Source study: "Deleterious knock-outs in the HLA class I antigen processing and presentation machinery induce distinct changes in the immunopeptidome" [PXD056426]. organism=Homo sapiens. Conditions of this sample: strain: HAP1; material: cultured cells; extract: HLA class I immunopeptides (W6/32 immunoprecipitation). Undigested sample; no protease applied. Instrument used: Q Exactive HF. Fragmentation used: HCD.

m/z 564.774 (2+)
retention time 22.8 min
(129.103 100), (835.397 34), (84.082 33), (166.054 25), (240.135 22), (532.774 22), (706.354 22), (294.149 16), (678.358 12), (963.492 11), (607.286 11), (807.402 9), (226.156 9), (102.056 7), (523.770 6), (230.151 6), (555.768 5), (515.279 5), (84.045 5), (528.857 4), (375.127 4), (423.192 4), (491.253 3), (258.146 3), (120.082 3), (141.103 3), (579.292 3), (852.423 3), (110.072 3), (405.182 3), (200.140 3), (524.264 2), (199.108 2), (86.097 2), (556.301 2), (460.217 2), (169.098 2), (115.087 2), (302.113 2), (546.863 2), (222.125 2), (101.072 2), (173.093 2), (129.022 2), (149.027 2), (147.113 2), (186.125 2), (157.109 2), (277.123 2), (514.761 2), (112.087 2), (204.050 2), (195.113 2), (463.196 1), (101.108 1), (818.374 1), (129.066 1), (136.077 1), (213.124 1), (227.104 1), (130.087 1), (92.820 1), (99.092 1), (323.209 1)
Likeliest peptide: RESSFVEKM[Oxidation] 0.99
Elemental formula: C47H77N13O17S | Share of listed intensity explained: 53% | Cleavages seen: 5 of 8 | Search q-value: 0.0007 | Protein match: NADPH--cytochrome P450 reductase (POR, P16435) | Position in protein: 65-73
Peak assignments:
* 84.05 = immonium E-H2O
* 84.08 = immonium K-NH3
* 101.11 = immonium K
* 102.06 = immonium E
* 112.09 = immonium R-NH3
* 120.08 = immonium F
* 166.05 = y1
* 230.15 = y2-CH4SO
* 277.12 = y2-NH3
* 294.15 = y2
* 405.18 = y3-H2O
* 423.19 = y3
* 460.22 = b4
* 532.77 = parent-CH4SO(2+)
* 555.77 = parent-H2O(2+)
* 579.29 = a5
* 607.29 = b5
* 678.36 = a6
* 706.35 = b6
* 807.40 = a7
* 818.37 = b7-NH3
* 835.40 = b7
* 963.49 = b8